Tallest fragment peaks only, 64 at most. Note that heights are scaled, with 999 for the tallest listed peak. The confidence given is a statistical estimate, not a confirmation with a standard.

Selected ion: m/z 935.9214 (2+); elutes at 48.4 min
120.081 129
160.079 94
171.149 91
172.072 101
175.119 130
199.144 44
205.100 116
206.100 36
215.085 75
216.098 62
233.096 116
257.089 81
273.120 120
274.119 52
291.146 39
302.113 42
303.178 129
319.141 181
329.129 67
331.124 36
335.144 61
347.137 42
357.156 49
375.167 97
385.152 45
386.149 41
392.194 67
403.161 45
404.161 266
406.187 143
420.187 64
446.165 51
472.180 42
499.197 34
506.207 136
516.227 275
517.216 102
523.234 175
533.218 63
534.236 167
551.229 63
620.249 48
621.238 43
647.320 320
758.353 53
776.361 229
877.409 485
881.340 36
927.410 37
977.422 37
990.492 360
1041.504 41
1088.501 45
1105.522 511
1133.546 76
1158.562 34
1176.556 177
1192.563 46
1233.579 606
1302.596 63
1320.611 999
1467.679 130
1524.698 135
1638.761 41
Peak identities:
  534.24 y4
  647.32 y5
  776.36 y6
  877.41 y7
  990.49 y8
  1105.52 y9
  1176.56 y10
  1233.58 y11
  1320.61 y12
  1467.68 y13
  1524.70 y14
  1638.76 y15
  233.10 b2
  347.14 b3
  404.16 b4
  551.23 b5
  881.34 b9
  516.23 y4-H2O
  517.22 y4-NH3
  758.35 y6-H2O
  1088.50 y9-NH3
  1158.56 y10-H2O
  1302.60 y12-H2O
  215.09 b2-H2O
  329.13 b3-H2O
  386.15 b4-H2O
  533.22 b5-H2O
  620.25 b6-H2O
  621.24 b6-NH3
  977.42 b10-NH3
  205.10 a2
  319.14 a3
  927.41 p-NH3++
  172.07 internal NG
  216.10 internal TN
  273.12 internal TNG
  274.12 internal IC(cam)
  331.12 internal SGAD
  385.15 internal EIC(cam)-H2O
  403.16 internal EIC(cam)
  420.19 internal TNGF
  120.08 F immonium
Rank 1: MTNGFSGADLTEIC(cam)QRA (0.90)
Mods: carbamidomethylation on C14
Molecular formula: C76H123N23O28S2
Calculated monoisotopic mass: 1869.8349 Da
Bond coverage: 12 of 16
Protein: Transitional endoplasmic reticulum ATPase (VCP, P55072)
Neutral mass: 1869.828 Da
Residues the ladder does not order: M1-T2, C14-A17

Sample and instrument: The sample was sourced from Homo sapiens. Method used for fragmentation: HCD.